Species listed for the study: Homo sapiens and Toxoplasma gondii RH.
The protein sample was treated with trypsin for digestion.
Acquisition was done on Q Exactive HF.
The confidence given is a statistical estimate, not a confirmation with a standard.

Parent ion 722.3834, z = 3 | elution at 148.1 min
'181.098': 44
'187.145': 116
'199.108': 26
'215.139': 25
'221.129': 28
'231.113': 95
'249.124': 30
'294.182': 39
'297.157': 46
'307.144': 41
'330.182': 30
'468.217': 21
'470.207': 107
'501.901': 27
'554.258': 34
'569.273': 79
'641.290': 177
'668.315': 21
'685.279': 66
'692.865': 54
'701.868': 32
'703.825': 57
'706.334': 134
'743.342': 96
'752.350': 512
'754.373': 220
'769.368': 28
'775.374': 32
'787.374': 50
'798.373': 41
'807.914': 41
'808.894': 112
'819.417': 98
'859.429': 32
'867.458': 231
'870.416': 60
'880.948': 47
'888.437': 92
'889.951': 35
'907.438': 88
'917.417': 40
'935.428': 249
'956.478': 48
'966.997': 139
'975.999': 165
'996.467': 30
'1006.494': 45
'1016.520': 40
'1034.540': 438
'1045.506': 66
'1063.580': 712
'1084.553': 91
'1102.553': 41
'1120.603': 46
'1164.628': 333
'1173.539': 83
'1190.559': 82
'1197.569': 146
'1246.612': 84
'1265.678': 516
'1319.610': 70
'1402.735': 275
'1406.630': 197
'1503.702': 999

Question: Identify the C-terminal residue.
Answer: Arginine (R)

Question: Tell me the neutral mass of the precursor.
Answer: M = (m/z − 1.00728) × 3 = 2164.128 Da.

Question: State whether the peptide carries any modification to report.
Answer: No, there is none to report.

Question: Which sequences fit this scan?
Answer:
#1 TITAFQTHTTPVLLSYSER | confident

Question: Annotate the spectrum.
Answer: 181.098 -> TP-H2O internal; 187.145 -> a2; 199.108 -> TP internal; 215.139 -> b2; 468.217 -> QTHT internal; 554.258 -> y4; 641.290 -> y5; 692.865 -> y12-H2O++; 701.868 -> y12++; 754.373 -> y6; 807.914 -> y14-NH3++; 867.458 -> y7; 880.948 -> y15-H2O++; 889.951 -> y15++; 966.997 -> y17-H2O++; 975.999 -> y17++; 1063.580 -> y9; 1084.553 -> b10-H2O; 1102.553 -> b10; 1164.628 -> y10; 1265.678 -> y11; 1402.735 -> y12
Probable second peptide in the scan: FTVPTLPSEQQDLHVYC(cam)K (3+), giving 249.124 -> b2; 307.144 -> y2; 470.207 -> y3; 569.273 -> y4; 706.334 -> y5; 819.417 -> y6; 1190.559 -> y9; 1319.610 -> y10; 1406.630 -> y11; 1503.702 -> y12